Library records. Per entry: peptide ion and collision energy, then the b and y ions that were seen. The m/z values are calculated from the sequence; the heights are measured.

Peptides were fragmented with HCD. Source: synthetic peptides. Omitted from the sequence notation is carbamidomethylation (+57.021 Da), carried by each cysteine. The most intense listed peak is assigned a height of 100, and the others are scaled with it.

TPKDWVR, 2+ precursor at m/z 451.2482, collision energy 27
175.1190, 10% "y1"
199.1077, 10% "b2"
274.1874, 2% "y2"
327.2027, 3% "b3"
352.1979, 42% "y5 2+"
400.7243, 100% "y6 2+"
460.2667, 21% "y3"
575.2936, 43% "y4"
703.3886, 37% "y5"
727.3774, 3% "b6"
800.4413, 8% "y6"

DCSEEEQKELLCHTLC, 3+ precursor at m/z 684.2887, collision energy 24
179.0485, 37% "y1"
276.0649, 38% "b2"
292.1326, 5% "y2"
363.0969, 4% "b3"
393.1802, 2% "y3"
402.1806, 3% "y6 2+"
492.1395, 2% "b4"
503.6927, 2% "b8 2+"
530.2391, 4% "y4"
568.2141, 10% "b9 2+"
587.2914, 6% "y9 2+"
621.1821, 2% "b5"
624.7561, 6% "b10 2+"
681.2981, 2% "b11 2+"
690.2698, 15% "y5"
715.8420, 7% "y11 2+"
750.2247, 1% "b6"
780.3633, 18% "y12 2+"
803.3539, 15% "y6"
844.8846, 19% "y13 2+"
878.2833, 2% "b7"
880.3667, 8% "b14 2+"
888.4006, 100% "y14 2+"
916.4379, 5% "y7"
936.9088, 12% "b15 2+"
1045.4805, 2% "y8"
1135.4208, 4% "b9"
1248.5049, 2% "b10"

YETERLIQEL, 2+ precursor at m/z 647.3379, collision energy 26
132.1019, 23% "y1"
261.1445, 11% "y2"
293.1132, 51% "b2"
389.2031, 21% "y3"
394.1609, 5% "b3"
396.6980, 3% "b6 2+"
453.2400, 5% "b7 2+"
517.2693, 23% "b8 2+"
581.7906, 32% "b9 2+"
679.3046, 10% "b5"
771.4723, 6% "y6"
792.3887, 26% "b6"
900.5149, 10% "y7"
905.4727, 100% "b7"
1001.5626, 87% "y8"
1033.5312, 95% "b8"
1130.6052, 14% "y9"
1162.5739, 28% "b9"